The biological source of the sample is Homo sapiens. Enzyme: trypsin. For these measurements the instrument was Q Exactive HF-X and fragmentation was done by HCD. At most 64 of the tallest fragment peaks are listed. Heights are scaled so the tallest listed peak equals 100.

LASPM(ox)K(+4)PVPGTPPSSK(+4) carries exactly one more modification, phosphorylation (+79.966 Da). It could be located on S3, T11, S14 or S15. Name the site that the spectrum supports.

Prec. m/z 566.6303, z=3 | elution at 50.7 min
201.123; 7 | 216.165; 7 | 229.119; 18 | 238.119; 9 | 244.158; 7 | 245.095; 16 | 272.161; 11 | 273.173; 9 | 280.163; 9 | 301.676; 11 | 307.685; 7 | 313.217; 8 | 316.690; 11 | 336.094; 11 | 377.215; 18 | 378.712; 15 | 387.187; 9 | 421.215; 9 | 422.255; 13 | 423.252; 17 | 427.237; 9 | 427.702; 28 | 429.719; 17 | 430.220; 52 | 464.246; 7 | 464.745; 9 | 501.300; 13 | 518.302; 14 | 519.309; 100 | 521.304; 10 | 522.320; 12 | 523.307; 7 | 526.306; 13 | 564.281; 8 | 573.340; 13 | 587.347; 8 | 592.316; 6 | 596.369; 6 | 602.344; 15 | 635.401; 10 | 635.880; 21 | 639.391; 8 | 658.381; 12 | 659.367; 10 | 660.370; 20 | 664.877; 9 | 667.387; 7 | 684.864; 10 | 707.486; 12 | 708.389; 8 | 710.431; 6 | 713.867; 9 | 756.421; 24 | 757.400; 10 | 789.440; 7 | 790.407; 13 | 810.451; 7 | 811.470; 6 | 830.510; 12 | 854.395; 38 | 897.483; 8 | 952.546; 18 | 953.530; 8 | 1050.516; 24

T11 accounts for y4 at 422.255 and y5 at 519.309, which S14 cannot do. Compatible with y4 at 422.255 and y5 at 519.309: T11. Not compatible: S15. It is T11, and not S3, that fits y8++ at 427.702, y8 at 854.395 and y10 at 1050.516. The answer is T11, corresponding to LASPM(ox)K(+4)PVPGT(ph)PPSSK(+4).

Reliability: 0.99
Peak assignments:
272.161 → b3
301.676 → y6-H3PO4++
336.094 → internal PGT(ph)
377.215 → internal PM(ox)K(+4)
378.712 → y8-H3PO4++
422.255 → y4
427.702 → y8++
464.246 → internal SPM(ox)K(+4)
501.300 → y5-H2O
519.309 → y5
573.340 → internal PM(ox)K(+4)PV
602.344 → y6-H3PO4
659.367 → y7-H3PO4
664.877 → y13-H3PO4++
708.389 → y14-H3PO4++
713.867 → y13++
756.421 → y8-H3PO4
854.395 → y8
952.546 → y10-H3PO4
1050.516 → y10